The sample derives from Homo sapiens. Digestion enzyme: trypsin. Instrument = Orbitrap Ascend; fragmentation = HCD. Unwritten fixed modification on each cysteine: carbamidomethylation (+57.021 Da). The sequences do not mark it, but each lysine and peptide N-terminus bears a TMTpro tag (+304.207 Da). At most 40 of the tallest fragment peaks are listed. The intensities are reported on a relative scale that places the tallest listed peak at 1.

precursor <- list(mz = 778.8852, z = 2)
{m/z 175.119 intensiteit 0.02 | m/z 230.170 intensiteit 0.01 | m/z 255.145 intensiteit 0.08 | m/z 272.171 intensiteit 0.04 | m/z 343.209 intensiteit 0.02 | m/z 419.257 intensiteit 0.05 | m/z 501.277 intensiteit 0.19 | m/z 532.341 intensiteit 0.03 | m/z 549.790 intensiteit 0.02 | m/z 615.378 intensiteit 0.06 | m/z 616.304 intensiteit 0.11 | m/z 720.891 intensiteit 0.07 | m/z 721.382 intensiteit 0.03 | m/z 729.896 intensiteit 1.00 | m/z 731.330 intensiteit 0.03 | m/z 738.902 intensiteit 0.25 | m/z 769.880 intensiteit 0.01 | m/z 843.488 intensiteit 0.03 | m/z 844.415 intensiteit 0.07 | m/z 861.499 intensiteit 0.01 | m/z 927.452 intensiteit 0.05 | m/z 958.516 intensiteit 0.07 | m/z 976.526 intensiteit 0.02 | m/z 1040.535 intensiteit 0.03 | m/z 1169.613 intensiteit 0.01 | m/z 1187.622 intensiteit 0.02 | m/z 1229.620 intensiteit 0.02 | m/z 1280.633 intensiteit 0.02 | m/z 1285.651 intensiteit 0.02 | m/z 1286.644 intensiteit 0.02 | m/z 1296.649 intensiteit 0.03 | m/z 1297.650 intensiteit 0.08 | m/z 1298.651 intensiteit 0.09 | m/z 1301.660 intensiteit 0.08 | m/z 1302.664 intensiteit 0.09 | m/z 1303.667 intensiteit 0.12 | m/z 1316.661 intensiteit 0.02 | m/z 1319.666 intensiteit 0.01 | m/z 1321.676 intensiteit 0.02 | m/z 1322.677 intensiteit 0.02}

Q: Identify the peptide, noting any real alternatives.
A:
#1 NIT(+79.97)LDDASAPR | 0.99

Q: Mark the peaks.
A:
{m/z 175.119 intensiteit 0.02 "y1" | m/z 230.170 intensiteit 0.01 "none" | m/z 255.145 intensiteit 0.08 "y2-NH3" | m/z 272.171 intensiteit 0.04 "y2" | m/z 343.209 intensiteit 0.02 "y3" | m/z 419.257 intensiteit 0.05 "b1" | m/z 501.277 intensiteit 0.19 "y5" | m/z 532.341 intensiteit 0.03 "b2" | m/z 549.790 intensiteit 0.02 "none" | m/z 615.378 intensiteit 0.06 "b3-H3PO4" | m/z 616.304 intensiteit 0.11 "y6" | m/z 720.891 intensiteit 0.07 "none" | m/z 721.382 intensiteit 0.03 "none" | m/z 729.896 intensiteit 1.00 "precursor-H3PO4++" | m/z 731.330 intensiteit 0.03 "y7" | m/z 738.902 intensiteit 0.25 "none" | m/z 769.880 intensiteit 0.01 "precursor-H2O++" | m/z 843.488 intensiteit 0.03 "b5-H3PO4" | m/z 844.415 intensiteit 0.07 "y8" | m/z 861.499 intensiteit 0.01 "none" | m/z 927.452 intensiteit 0.05 "y9-H3PO4" | m/z 958.516 intensiteit 0.07 "b6-H3PO4" | m/z 976.526 intensiteit 0.02 "none" | m/z 1040.535 intensiteit 0.03 "y10-H3PO4" | m/z 1169.613 intensiteit 0.01 "none" | m/z 1187.622 intensiteit 0.02 "b9-H3PO4" | m/z 1229.620 intensiteit 0.02 "none" | m/z 1280.633 intensiteit 0.02 "none" | m/z 1285.651 intensiteit 0.02 "none" | m/z 1286.644 intensiteit 0.02 "none" | m/z 1296.649 intensiteit 0.03 "none" | m/z 1297.650 intensiteit 0.08 "none" | m/z 1298.651 intensiteit 0.09 "none" | m/z 1301.660 intensiteit 0.08 "none" | m/z 1302.664 intensiteit 0.09 "none" | m/z 1303.667 intensiteit 0.12 "none" | m/z 1316.661 intensiteit 0.02 "none" | m/z 1319.666 intensiteit 0.01 "none" | m/z 1321.676 intensiteit 0.02 "none" | m/z 1322.677 intensiteit 0.02 "none"}